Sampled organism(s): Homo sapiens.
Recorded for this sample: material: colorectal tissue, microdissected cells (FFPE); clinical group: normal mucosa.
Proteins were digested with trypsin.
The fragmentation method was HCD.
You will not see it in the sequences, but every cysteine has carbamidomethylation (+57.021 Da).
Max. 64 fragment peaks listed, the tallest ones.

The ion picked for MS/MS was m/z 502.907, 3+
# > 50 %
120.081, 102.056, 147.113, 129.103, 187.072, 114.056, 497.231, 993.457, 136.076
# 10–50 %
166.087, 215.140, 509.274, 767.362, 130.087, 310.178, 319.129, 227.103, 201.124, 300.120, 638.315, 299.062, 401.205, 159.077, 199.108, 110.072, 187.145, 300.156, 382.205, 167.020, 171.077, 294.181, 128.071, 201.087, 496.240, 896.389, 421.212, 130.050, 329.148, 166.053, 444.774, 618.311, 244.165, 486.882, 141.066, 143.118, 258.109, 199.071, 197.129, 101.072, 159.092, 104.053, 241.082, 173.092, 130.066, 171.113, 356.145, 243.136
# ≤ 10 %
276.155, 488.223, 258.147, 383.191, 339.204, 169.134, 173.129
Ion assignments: 147.11 y1; 310.18 y2; 509.27 y4; 638.32 y5; 767.36 y6; 993.46 y8; 497.23 y8(2+); 114.06 b1; 171.08 b2; 300.12 b3; 129.10 y1-H2O; 130.09 y1-NH3; 421.21 y3-NH3; 488.22 y8-H2O(2+); 496.24 b5-H2O; 300.16 int. GEL; 329.15 int. EAQ; 356.15 int. PEE; 401.21 int. GELT; 101.07 Imm-Q; 102.06 Imm-E; 136.08 Imm-Y
Proposed sequence: (+42.01)-AGELTPEEEAQYK
Posterior probability: 0.99
Close rivals: none in contention
Intensity explained: 49%
Cleavages seen: 9 of 12
Source protein: Calmodulin-like protein 5 (CALML5, Q9NZT1)
Protein positions: 2-14
Observed mass: 1505.699 Da
Stretches of unproven order: L4-T5, P6-E7, A10-Q11